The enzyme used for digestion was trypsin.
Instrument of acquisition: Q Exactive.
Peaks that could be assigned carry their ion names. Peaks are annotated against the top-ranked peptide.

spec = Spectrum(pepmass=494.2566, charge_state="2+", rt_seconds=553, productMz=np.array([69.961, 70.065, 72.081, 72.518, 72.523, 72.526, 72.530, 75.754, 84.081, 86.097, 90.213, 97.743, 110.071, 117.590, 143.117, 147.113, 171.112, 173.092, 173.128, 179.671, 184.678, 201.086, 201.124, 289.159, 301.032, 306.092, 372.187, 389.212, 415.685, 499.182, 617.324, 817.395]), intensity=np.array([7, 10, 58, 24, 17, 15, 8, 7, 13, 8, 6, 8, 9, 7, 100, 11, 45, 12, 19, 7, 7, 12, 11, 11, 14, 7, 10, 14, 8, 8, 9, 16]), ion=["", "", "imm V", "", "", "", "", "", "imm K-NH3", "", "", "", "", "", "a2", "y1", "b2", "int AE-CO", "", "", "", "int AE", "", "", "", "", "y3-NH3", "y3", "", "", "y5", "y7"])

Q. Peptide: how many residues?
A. The peptide has 9 residues.

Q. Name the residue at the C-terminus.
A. It is lysine (K).

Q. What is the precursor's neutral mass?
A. It comes to 986.499 Da, via (m/z − 1.00728) × 2.

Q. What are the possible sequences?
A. AVAEEVNQK, probability 99%